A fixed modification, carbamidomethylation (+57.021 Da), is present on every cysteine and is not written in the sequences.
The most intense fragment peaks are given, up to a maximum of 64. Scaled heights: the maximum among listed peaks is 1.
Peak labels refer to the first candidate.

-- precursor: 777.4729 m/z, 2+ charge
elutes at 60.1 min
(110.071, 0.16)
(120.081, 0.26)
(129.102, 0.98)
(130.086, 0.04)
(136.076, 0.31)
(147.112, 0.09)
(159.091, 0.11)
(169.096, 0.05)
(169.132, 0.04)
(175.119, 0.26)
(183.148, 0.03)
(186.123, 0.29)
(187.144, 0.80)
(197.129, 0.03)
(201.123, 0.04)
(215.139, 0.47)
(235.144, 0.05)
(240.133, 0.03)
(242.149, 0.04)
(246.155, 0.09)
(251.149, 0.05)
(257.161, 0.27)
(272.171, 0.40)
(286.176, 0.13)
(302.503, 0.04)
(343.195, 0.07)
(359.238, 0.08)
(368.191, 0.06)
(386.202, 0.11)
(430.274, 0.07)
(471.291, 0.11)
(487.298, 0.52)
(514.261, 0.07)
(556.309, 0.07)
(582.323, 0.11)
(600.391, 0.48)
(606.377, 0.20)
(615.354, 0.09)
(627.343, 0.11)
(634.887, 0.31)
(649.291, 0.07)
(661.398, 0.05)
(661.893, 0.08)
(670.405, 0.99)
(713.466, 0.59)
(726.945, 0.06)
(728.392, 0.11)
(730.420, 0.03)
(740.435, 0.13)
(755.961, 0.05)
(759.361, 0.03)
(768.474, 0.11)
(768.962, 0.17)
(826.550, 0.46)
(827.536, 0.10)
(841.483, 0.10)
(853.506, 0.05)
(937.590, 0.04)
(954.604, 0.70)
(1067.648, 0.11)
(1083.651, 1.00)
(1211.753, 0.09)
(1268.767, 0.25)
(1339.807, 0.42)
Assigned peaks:
ion	m/z
y1 +R	175.119
y2 +A	246.155
y3 +I	359.238
y4 +A	430.274
y5 +G	487.298
y7 +II	713.466
y8 +L	826.550
y9 +Q	954.604
y10 +E	1083.651
y11 +K	1211.753
y11^2+	606.377
y12 +G	1268.767
y12^2+	634.887
y13 +A	1339.807
y13^2+	670.405
y14^2+ +I	726.945
b2 +TI	215.139
b3 +A	286.176
b4 +G	343.195
b5 +K	471.291
b7 +EQ	728.392
b8 +L	841.483
b10 +II	1067.648
y9-NH3	937.590
y13-H2O^2+	661.398
y13-NH3^2+	661.893
b2-H2O	197.129
b6-H2O	582.323
a2	187.144
precursor-H2O^2+	768.474
precursor-NH3^2+	768.962
internal GK	186.123
internal QL	242.149
internal AGK	257.161
internal KEQ-H2O	368.191
internal KEQ	386.202
Ranking: {"TIAGKEQLIIGAIAR": "confident"}
Formula: C69H124N20O20 | Theoretical neutral mass: 1552.9301 Da | Species: Nasonia vitripennis | Order taken from the database: none

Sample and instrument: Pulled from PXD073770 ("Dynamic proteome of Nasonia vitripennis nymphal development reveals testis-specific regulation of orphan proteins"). Material from Nasonia vitripennis was analysed. Digestion protease: trypsin. The experiment used Q Exactive HF as its mass spectrometer.